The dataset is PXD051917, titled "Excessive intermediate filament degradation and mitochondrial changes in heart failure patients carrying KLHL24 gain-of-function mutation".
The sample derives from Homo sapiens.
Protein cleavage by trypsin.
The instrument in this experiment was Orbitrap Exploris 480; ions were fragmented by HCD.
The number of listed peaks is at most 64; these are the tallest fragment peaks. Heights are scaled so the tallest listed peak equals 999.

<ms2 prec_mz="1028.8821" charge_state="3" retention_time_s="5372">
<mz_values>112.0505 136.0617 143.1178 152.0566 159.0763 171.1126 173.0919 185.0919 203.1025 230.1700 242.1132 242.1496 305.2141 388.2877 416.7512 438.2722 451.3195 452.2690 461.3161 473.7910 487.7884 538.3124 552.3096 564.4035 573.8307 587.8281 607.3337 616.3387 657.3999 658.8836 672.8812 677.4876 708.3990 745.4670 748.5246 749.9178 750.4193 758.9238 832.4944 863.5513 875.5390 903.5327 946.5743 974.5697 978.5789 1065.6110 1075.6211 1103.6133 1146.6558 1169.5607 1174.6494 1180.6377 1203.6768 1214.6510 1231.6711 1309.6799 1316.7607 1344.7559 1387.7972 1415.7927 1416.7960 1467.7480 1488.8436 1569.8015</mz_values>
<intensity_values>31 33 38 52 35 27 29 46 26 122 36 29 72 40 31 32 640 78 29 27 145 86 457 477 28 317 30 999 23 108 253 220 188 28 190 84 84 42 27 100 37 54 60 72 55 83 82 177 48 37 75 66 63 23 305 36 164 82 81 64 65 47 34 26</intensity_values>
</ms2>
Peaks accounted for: y1 451.3195, y2 564.4035, y3 677.4876, y4 748.5246, y5 863.5513, y6 978.5789, y7 1065.6110, y8 1180.6377, y9 1309.6799, y11 1467.7480, b1 461.3161, b5 745.4670, b6 832.4944, b6^2+ 416.7512, b7 903.5327, b7^2+ 452.2690, b8 974.5697, b8^2+ 487.7884, b9 1103.6133, b9^2+ 552.3096, b10 1174.6494, b10^2+ 587.8281, b11 1231.6711, b11^2+ 616.3387, b12 1344.7559, b12^2+ 672.8812, b13 1415.7927, b13^2+ 708.3990, b14^2+ 758.9238, b4-NH3 657.3999, b11-NH3 1214.6510, b11-H2O^2+ 607.3337, b14-H2O^2+ 749.9178, a7 875.5390, a8 946.5743, a9 1075.6211, a10 1146.6558, a11 1203.6768, a12 1316.7607, a13 1387.7972, internal-GI-CO 143.1178, internal-AS 159.0763, internal-GI 171.1126, internal-AT 173.0919, internal-TT-H2O 185.0919, internal-TT 203.1025, internal-AGI 242.1496, tag ion 305.2141, b14-H2O^2+ isotope 750.4193, b13 isotope 1416.7960
Match: [TMTpro]-RAAAASAAEAGIATTGTEDSDDALLK[TMTpro]
Probability: 99%
Modified residues: a TMTpro tag on the N-terminus and a TMTpro tag on K26
Formula: C117[13C]14H220N32[15N]4O48
Calculated mass: 3083.6232 Da
Mass error: +0.4 ppm
From protein: 26S proteasome non-ATPase regulatory subunit 4 (PSMD4, P55036)
Protein positions: 237-262